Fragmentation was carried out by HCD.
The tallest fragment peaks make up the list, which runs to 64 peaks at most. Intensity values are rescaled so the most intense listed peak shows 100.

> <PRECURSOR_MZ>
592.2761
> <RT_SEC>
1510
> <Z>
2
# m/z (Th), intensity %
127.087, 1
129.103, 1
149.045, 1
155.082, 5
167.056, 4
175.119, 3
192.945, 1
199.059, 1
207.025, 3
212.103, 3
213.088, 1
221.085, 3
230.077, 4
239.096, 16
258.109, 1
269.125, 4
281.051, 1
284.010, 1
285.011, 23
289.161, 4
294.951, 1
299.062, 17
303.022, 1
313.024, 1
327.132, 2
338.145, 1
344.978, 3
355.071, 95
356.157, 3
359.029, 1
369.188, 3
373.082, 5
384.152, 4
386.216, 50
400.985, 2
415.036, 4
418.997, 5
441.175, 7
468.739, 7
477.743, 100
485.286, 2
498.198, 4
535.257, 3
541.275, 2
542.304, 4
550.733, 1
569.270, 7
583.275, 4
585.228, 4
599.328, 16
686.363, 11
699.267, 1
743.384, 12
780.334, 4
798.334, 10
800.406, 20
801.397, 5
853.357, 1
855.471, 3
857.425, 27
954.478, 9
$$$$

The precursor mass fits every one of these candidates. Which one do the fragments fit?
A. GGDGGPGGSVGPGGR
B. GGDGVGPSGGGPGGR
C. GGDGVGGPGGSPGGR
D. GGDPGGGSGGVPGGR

Answer: D (GGDPGGGSGGVPGGR). b and y ions matched to peaks: 13 for A, 8 for B, 8 for C and 21 for D.

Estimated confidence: 99%
Marked peaks: y1 at 175.119, y3 at 289.161, y4 at 386.216, y5 at 485.286, y6 at 542.304, y7 at 599.328, y8 at 686.363, y9 at 743.384, y10 at 800.406, y11 at 857.425, y12 at 954.478, y12++ at 477.743, y13++ at 535.257, b3 at 230.077, b4 at 327.132, b5 at 384.152, b6 at 441.175, b7 at 498.198, b8 at 585.228, b10 at 699.267, b11 at 798.334, y4-NH3 at 369.188, y12-H2O++ at 468.739, b11-H2O at 780.334, a5 at 356.157, p-H2O++ at 583.275, internal PG-CO at 127.087, internal PG at 155.082, internal PGG at 212.103, internal DP at 213.088, internal PGGG at 269.125